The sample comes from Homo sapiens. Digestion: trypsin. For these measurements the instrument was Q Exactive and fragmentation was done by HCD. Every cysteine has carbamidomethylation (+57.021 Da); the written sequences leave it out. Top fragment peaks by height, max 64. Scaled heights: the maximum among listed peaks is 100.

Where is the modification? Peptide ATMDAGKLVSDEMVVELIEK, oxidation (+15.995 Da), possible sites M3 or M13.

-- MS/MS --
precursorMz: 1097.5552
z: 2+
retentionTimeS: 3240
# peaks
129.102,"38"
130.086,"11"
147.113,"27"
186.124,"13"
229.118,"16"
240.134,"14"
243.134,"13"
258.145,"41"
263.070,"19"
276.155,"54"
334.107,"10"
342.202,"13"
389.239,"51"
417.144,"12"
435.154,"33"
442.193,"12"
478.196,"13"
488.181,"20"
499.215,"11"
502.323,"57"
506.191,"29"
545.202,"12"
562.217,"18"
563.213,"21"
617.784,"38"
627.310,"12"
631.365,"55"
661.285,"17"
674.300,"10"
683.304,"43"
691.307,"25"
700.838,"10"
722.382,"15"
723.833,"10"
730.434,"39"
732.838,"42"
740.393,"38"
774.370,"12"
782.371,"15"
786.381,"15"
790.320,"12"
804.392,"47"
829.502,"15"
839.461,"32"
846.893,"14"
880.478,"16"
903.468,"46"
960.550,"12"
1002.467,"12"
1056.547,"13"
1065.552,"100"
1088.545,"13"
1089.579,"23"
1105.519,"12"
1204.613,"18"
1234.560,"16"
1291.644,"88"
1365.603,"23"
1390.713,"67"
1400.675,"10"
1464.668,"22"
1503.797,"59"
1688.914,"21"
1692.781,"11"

The residue carrying it is M3: ATM[+15.9949]DAGKLVSDEMVVELIEK. What is seen for y11 at 1291.644, y12 at 1390.713 and y13 at 1503.797 fits M3 and does not fit M13.

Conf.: confident, 99%
What each peak is: y1-H2O = 129.102 | y1-NH3 = 130.086 | y1 = 147.113 | internal GK = 186.124 | internal VE = 229.118 | internal EL = 243.134 | y2-H2O = 258.145 | internal M[+15.9949]D = 263.070 | y2 = 276.155 | internal M[+15.9949]DA = 334.107 | internal VEL = 342.202 | y3 = 389.239 | b4-H2O = 417.144 | b4 = 435.154 | b5-CH4SO = 442.193 | a5 = 478.196 | b5-H2O = 488.181 | b6-CH4SO = 499.215 | y4 = 502.323 | b5 = 506.191 | b6-H2O = 545.202 | b6 = 563.213 | b12^2 = 617.784 | b7-CH4SO = 627.310 | y5 = 631.365 | b13-H2O^2 = 674.300 | b13^2 = 683.304 | b7 = 691.307 | b14-H2O^2 = 723.833 | y6 = 730.434 | b14^2 = 732.838 | b8-CH4SO = 740.393 | b15^2 = 782.371 | b8-H2O = 786.381 | b8 = 804.392 | y7 = 829.502 | b9-CH4SO = 839.461 | b16^2 = 846.893 | y16^2 = 880.478 | b9 = 903.468 | y8 = 960.550 | prec-CH4SO^2 = 1065.552 | prec-H2O^2 = 1088.545 | y9 = 1089.579 | b11 = 1105.519 | y10 = 1204.613 | b12 = 1234.560 | y11 = 1291.644 | b13 = 1365.603 | y12 = 1390.713 | b14-CH4SO = 1400.675 | b14 = 1464.668 | y13 = 1503.797 | y15 = 1688.914 | b16 = 1692.781